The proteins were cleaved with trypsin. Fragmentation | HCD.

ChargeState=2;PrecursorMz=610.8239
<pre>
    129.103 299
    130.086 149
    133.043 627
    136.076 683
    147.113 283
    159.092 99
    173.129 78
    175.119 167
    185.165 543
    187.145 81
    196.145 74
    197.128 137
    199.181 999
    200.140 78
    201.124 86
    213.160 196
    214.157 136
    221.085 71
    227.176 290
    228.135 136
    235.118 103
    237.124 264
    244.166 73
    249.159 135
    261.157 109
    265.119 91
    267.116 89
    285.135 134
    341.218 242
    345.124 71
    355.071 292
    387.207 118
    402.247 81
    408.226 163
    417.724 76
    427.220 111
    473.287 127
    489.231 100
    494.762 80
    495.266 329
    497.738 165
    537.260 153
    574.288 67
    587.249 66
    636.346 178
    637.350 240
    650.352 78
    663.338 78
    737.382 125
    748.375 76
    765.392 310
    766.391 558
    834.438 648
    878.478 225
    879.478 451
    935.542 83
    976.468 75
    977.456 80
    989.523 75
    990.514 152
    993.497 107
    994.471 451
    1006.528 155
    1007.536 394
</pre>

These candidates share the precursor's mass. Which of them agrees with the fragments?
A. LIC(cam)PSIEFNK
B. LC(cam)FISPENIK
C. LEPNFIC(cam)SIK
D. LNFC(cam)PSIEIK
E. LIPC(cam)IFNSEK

Final answer: A, LIC(cam)PSIEFNK.

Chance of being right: 99%
Identified fragments: 147.113 y1, 261.157 y2, 408.226 y3, 650.352 y5, 737.382 y6, 834.438 y7, 417.724 y7(2+), 994.471 y8, 497.738 y8(2+), 227.176 b2, 387.207 b3, 129.103 y1-18, 130.086 y1-17, 976.468 y8-18, 489.231 y8-17(2+), 199.181 a2, 345.124 internal-C(cam)PS, 427.220 internal-PSIE, 574.288 internal-PSIEF, 133.043 imm C(cam)
Likely also present: LVQIEYALNR (2+), giving 175.119 y1, 213.160 b2, 341.218 b3, 402.247 y3, 473.287 y4, 636.346 y5, 765.392 y6, 878.478 y7, 1006.528 y8